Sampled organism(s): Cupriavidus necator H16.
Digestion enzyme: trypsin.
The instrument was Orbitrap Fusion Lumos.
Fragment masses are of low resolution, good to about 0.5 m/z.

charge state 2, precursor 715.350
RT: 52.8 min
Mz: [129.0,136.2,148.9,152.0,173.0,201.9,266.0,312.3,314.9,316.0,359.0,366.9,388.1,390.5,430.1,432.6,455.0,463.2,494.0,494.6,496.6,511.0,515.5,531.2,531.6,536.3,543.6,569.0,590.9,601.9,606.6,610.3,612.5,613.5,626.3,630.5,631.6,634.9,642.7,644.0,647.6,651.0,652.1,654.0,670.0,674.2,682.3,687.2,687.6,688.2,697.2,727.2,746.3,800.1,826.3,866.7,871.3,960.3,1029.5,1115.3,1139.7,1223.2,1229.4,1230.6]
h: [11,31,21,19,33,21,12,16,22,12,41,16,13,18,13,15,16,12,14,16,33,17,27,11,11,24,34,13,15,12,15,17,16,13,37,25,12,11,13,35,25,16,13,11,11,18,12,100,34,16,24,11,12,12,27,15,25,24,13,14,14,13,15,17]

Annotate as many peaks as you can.
a2 (173.0); b3 (314.9); b4 (430.1); a5 (531.2); y6 (687.2); y7 (800.1); y8 (871.3); y10 (1115.3); y11 (1229.4)

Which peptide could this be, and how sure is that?
TVNDEALPESAQR
Reliability: firm

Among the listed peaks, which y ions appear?
y6, y7, y8, y10 and y11.

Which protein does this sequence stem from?
Uncharacterized conserved protein containing prolyl-tRNA synthetase domain (H16_A0187, Q0KF82), residues 2 to 14.

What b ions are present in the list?
b3 and b4.